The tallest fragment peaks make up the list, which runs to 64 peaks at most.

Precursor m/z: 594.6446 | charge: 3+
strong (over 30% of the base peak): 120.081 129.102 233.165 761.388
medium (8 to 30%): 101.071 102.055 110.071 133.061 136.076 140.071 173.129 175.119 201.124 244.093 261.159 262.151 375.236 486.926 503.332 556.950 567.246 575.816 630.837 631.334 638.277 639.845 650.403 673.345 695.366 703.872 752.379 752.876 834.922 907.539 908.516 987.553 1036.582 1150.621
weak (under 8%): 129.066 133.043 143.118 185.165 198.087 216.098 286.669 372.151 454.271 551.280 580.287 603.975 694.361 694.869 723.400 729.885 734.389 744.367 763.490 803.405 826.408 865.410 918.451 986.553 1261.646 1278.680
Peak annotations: y1 = 175.12, y2 = 262.15, y3 = 375.24, y4 = 503.33, y5 = 650.40, y6 = 763.49, y8 = 907.54, y8²⁺ = 454.27, y9 = 1036.58, y10 = 1150.62, y10²⁺ = 575.82, y11 = 1278.68, y11²⁺ = 639.85, y12²⁺ = 703.87, y13²⁺ = 761.39, y14²⁺ = 834.92, y14³⁺ = 556.95, b2 = 261.16, y11-NH3 = 1261.65, y11-H2O²⁺ = 630.84, y11-NH3²⁺ = 631.33, y12-H2O²⁺ = 694.87, y12-NH3²⁺ = 695.37, y13-NH3²⁺ = 752.88, y14-NH3²⁺ = 826.41, b13-NH3²⁺ = 752.38, a2 = 233.17, internal SI-CO = 173.13, internal SI = 201.12, internal N(+0.98)Q-CO = 216.10, internal N(+0.98)Q = 244.09, internal N(+0.98)QQ = 372.15, imm Q = 101.07, imm E = 102.06, imm F = 120.08
Proposed peptide: LFN(+0.98)QQNEGSIFKISR
Match probability: 95%
Chemical formula: C79H124N22O25
Theoretical neutral mass: 1780.9108 Da
Share of listed intensity explained: 72%
Bond coverage: 13 of 14
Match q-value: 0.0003

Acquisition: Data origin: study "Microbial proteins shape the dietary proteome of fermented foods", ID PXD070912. Sample conditions: material: tempeh; extract: SDS lysate, S-Trap tryptic peptides. Proteins were digested with trypsin. MS instrument: Orbitrap Exploris 480 | fragmentation: HCD.